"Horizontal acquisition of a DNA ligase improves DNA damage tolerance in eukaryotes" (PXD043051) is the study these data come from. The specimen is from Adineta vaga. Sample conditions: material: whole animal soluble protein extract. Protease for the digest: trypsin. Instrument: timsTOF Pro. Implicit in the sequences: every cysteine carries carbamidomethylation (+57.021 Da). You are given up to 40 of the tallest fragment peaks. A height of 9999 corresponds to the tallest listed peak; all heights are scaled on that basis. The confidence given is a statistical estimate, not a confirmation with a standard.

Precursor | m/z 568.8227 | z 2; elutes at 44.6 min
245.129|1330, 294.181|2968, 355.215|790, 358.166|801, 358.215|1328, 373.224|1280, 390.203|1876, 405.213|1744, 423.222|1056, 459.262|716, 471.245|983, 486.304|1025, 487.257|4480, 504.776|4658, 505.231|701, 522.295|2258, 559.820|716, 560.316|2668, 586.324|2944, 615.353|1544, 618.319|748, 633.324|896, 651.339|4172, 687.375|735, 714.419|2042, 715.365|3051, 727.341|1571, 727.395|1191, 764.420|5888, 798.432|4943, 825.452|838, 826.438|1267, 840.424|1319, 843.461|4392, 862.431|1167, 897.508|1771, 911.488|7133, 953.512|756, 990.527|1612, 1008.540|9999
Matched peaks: 294.181 = y2 +FK, 423.222 = y3 +E, 522.295 = y4 +V, 651.339 = y5 +E, 764.420 = y6 +I, 911.488 = y7 +F, 1008.540 = y8 +P, 504.776 = y8(2+), 373.224 = b3 +KPF, 486.304 = b4 +I, 615.353 = b5 +E, 714.419 = b6 +V, 843.461 = b7 +E, 990.527 = b8 +F, 405.213 = y3-18, 633.324 = y5-18, 355.215 = b3-18, 825.452 = b7-18, 826.438 = b7-17, 487.257 = b8-17(2+), 559.820 = precursor-18(2+), 560.316 = precursor-17(2+), 245.129 = PF internal, 358.215 = PFI internal, 390.203 = FIE internal, 471.245 = IEVE internal, 505.231 = EVEF internal, 586.324 = PFIEV internal, 715.365 = PFIEVE internal
Potential peptides: {"KPFIEVEFK": "99%"}
Error: +2.7 ppm
Backbone bonds with an ion: 8 of 8
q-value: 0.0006
From protein: Heat shock protein 70 (EDS130_LOCUS374, A0A813MPM3)
Observed mass: 1135.631 Da